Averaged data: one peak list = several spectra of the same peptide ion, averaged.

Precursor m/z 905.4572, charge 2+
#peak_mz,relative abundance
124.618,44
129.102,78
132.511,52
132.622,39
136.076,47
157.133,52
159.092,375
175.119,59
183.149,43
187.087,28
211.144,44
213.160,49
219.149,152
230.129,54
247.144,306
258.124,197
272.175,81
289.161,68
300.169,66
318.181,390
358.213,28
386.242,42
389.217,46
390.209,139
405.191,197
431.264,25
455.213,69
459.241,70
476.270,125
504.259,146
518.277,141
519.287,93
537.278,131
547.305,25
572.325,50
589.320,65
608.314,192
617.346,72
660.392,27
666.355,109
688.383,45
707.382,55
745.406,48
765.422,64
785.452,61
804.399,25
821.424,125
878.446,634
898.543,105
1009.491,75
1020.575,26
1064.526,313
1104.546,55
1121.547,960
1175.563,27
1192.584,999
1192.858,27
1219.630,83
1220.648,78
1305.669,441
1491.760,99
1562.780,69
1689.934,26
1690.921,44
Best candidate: VFAWLAGWGN(deam)VAFTGGR
Match confidence: firm
Elemental formula: C87H120N22O21; Intensity explained: 34%; Cleavages seen: 12 of 16; From protein: Glycerol uptake facilitator protein (glpF, P0AER0)
Interpreted peaks:
imm(W)	159.092
y1	175.119
a2	219.149
b2	247.144
y3	289.161
b3-H2O	300.169
b3	318.181
y4	390.209
internal FAW	405.191
a4	476.270
b4	504.259
internal FAWL	518.277
internal FAWL 13C	519.287
y5	537.278
y6	608.314
b5	617.346
a6	660.392
b6	688.383
y7	707.382
b7	745.406
y8-H2O	804.399
y12-H2O	1175.563

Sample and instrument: Source organism: Escherichia coli. The peptide ions were fragmented by HCD.